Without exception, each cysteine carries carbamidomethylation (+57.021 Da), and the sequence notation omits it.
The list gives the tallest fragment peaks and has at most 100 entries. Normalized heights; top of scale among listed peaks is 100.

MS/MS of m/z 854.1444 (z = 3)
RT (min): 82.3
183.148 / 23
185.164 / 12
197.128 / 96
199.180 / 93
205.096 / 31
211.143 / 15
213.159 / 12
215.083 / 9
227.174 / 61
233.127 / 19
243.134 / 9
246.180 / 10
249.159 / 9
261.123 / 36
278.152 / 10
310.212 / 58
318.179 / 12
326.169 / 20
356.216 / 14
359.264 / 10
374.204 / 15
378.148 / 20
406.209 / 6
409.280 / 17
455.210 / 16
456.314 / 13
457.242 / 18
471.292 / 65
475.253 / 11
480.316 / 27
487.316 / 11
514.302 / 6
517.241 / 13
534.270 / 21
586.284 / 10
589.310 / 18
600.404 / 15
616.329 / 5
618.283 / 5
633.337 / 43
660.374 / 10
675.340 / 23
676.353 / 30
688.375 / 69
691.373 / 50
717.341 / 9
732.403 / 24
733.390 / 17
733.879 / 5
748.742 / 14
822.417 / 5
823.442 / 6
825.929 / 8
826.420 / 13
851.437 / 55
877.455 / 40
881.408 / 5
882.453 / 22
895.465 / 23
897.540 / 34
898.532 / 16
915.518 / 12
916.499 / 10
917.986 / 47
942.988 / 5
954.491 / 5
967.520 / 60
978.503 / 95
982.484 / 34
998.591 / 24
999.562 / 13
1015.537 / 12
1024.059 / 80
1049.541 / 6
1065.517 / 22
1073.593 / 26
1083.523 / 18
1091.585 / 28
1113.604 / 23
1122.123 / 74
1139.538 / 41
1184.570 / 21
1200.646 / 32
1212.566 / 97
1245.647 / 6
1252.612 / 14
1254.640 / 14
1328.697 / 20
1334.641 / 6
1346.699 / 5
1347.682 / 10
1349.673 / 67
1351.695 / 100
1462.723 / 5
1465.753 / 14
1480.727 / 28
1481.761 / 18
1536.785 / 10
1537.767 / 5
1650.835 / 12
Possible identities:
1) FGIPVIVAINAHQSDTPAELQLVK (high, 99%)
PTMs: none
Molecular formula: C117H190N30O34
Calculated mass: 2559.4061 Da
Mass error: +2.1 ppm
Intensity explained: 29%
Measured neutral mass: 2559.411 Da
Matched peaks: 205.096 b2, 246.180 y2, 310.212 int. IPV, 318.179 b3, 359.264 y3, 409.280 int. PVIV, 480.316 int. PVIVA, 487.316 y4, 514.302 b5, 600.404 y5, 733.390 y13++, 823.442 b16-H2O++, 825.929 y15++, 882.453 y16++, 897.540 y8, 916.499 b18++, 917.986 y17++, 967.520 y18++, 998.591 y9, 1015.537 y19-NH3++, 1024.059 y19++, 1073.593 y20++, 1113.604 y10, 1122.123 y21++, 1200.646 y11, 1328.697 y12, 1465.753 y13, 1536.785 y14, 1650.835 y15
Likely co-fragmented peptide: RGFEVVYMTEPIDEYVVQQMK [z=3] - 278.152 y2, 406.209 y3, 534.270 y4, 589.310 b5, 633.337 y5, 688.375 b6, 732.403 y6, 851.437 b7, 895.465 y7, 982.484 b8, 1083.523 b9, 1139.538 y9, 1212.566 b10, 1252.612 y10, 1349.673 y11

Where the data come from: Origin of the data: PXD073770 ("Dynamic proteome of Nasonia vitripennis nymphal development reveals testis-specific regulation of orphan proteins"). Sampled organism(s): Nasonia vitripennis. Digestion enzyme: trypsin. Measured on Q Exactive HF.